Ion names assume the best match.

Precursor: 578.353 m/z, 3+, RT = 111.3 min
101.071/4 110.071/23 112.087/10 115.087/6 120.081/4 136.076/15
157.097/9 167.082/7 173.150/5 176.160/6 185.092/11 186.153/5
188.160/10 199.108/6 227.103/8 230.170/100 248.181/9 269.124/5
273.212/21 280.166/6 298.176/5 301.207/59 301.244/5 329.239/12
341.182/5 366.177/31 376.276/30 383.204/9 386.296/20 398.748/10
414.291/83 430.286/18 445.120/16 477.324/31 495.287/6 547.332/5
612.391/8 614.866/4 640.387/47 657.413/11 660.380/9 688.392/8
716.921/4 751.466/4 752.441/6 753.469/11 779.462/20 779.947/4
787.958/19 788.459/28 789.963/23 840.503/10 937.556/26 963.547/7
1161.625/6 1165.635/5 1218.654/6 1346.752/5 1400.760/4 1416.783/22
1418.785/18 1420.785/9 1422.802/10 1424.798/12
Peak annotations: {"whole tag": 230.170, "b2": 414.291, "b1": 301.207, "b4": 640.387, "y2": 477.324, "y1": 376.276, "y6": 937.556, "a1": 273.212, "b5-NH3": 779.462, "a2": 386.296, "immonium Y": 136.076, "y4": 753.469, "int. PS": 185.092, "immonium R-NH3": 112.087, "b5^2": 398.748, "y5": 840.503, "y9^2": 660.380, "int. PER": 383.204, "int. PS-CO": 157.097, "a4": 612.391, "int. PE": 227.103, "int. PS-H2O": 167.082, "b7-NH3": 963.547, "int. PE-CO": 199.108, "int. PSL-H2O": 280.166, "int. PSL": 298.176, "b8^2": 547.332, "y10^2": 716.921}
ID: [TMT6plex]-ALPERPSLYTK[TMT6plex] (firm, 99%)
Mods: a TMT 6/10/11-plex tag on the N-terminus and a TMT 6/10/11-plex tag on K11
Monoisotopic mass: 1732.0289 Da
Matched intensity: 61%
Bond coverage: 9 of 10
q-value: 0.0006
Measured neutral mass: 1732.037 Da
Termini: one end was not made by the enzyme

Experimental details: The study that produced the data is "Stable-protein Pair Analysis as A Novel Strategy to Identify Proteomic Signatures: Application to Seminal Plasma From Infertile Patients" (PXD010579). Derived from Homo sapiens. Recorded for this sample: material: seminal plasma. Proteolysis was carried out with trypsin. MS2 spectra: HCD, acquired on LTQ Orbitrap Velos.